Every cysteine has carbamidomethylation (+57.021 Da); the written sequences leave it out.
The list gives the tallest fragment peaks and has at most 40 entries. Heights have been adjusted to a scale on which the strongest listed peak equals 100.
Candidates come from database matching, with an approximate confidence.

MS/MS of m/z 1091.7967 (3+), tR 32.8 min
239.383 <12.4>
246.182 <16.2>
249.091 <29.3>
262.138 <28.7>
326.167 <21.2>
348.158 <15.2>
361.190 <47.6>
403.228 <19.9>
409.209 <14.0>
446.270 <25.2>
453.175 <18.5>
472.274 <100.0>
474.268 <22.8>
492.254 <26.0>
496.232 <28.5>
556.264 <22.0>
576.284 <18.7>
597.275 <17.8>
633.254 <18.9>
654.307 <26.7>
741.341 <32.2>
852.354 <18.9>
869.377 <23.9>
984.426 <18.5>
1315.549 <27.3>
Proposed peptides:
1. M(ox)TVAHM(ox)WFDNQIHEADTTEDQSGTSFDK | very likely, 90%
PTMs: oxidation on M1 and oxidation on M6 | Formula: C138H201N37O52S2 | Error: +0.6 ppm | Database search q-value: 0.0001 | Protein: Sodium/potassium-transporting ATPase subunit alpha-3 (Atp1a3, Q6PIC6) | Protein positions: 376-403 | Organism: Mus musculus | Precursor neutral mass: 3272.368 Da | Stretches of unproven order: M1-T2, A4-H5, M6-N10, Q11-D16, T17-E19, D20-Q21, G23-T24, D27-K28
Peak identities: 249.091 [b2], 262.138 [y2], 348.158 [b3], 409.209 [y3], 453.175 [internal HEAD], 492.254 [b5-CH4SO], 496.232 [y4], 556.264 [b5], 633.254 [b10^2], 654.307 [y6], 741.341 [y7], 984.426 [y9], 1315.549 [y12]

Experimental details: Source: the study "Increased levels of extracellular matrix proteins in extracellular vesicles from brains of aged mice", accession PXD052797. The biological material was derived from Mus musculus. Sample conditions: strain: C57BL/6J; material: brain extracellular vesicles. The proteins underwent trypsin digestion. Instrument = Q Exactive HF.